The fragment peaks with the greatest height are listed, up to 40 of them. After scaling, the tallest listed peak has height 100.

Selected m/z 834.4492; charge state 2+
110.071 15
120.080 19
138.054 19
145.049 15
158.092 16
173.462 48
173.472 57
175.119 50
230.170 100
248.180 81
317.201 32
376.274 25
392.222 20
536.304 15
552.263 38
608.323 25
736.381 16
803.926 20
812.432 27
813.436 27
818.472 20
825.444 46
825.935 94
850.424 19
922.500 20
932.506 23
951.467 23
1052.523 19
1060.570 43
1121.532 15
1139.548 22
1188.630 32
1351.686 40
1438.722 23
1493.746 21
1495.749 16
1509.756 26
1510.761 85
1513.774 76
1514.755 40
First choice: [TMT6plex]-SYQQNTTSLAGLR, 99%
Modified residues: a TMT 6/10/11-plex tag on the N-terminus; Formula: C68[13C]4H119N20[15N]O24; Error: -0.2 ppm; Species: Chaetomium thermophilum; Order taken from the database: L9-L12
Ion assignments:
110.071 15 ?
120.080 19 ?
138.054 19 ?
145.049 15 ?
158.092 16 y1-NH3
173.462 48 ?
173.472 57 ?
175.119 50 y1
230.170 100 tag ion
248.180 81 ?
317.201 32 b1
376.274 25 ?
392.222 20 ?
536.304 15 ?
552.263 38 ?
608.323 25 b3
736.381 16 b4
803.926 20 ?
812.432 27 ?
813.436 27 ?
818.472 20 y8
825.444 46 p-H2O++
825.935 94 p-NH3++
850.424 19 b5
922.500 20 ?
932.506 23 y9
951.467 23 b6
1052.523 19 b7
1060.570 43 y10
1121.532 15 b8-H2O
1139.548 22 b8
1188.630 32 y11
1351.686 40 y12
1438.722 23 ?
1493.746 21 ?
1495.749 16 ?
1509.756 26 ?
1510.761 85 ?
1513.774 76 ?
1514.755 40 ?

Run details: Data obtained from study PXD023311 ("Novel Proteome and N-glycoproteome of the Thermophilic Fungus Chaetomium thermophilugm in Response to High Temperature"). Organism of origin: Thermochaetoides thermophila. Conditions of this sample: strain: CGMCC 3.17990; material: mycelium; medium: CCM medium; time: 3 days growth; temperature: 30, 50 and 55 °C mixed in one TMT set; fraction: 17. Proteins were digested with trypsin. The measurements used Q Exactive Plus as the mass spectrometer and HCD for fragmentation.